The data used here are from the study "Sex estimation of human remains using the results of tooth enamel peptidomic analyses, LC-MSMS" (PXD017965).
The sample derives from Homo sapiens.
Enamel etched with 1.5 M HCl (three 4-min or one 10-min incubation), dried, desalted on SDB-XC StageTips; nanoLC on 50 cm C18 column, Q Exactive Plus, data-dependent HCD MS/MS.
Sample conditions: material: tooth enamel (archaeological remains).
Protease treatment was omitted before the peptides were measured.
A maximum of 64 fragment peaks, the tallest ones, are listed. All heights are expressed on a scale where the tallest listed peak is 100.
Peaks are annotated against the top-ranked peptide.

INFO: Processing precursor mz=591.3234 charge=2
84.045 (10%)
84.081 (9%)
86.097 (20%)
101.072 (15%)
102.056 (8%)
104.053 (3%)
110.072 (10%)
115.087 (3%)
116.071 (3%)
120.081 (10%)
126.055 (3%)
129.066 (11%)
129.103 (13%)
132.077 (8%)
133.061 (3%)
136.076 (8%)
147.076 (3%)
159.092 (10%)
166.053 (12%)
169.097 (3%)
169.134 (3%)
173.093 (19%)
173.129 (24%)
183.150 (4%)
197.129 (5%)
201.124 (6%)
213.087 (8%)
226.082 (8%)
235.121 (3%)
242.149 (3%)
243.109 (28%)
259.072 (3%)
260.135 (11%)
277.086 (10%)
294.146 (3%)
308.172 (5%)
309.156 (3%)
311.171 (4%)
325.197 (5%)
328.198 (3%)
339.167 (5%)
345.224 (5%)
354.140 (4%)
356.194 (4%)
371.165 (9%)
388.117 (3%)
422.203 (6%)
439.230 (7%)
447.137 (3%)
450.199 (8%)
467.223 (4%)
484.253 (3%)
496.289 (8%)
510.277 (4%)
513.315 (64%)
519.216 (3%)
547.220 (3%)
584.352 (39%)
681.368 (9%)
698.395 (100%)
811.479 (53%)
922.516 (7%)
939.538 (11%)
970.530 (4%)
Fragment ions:
y3 345.224
y5 513.315
y6 584.352
y7 698.395
y8 811.479
y9 939.538
b2 129.066
b3 243.109
b4 371.165
b5 484.253
y3-NH3 328.198
y5-NH3 496.289
y7-NH3 681.368
y9-NH3 922.516
b3-NH3 226.082
b4-NH3 354.140
b5-NH3 467.223
a2 101.072
int(AP) 169.097
int(QL) 242.149
int(PAR) 325.197
int(NQL) 356.194
Imm-Q-NH3 84.045
Imm-L/I 86.097
Ranked matches:
- GANQLNAPARLG (confident)
Modifications: none | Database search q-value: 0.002 | Species: Homo sapiens | Observed mass: 1180.632 Da | Order not shown by the fragments: G1-A2, P8-A9, R10-G12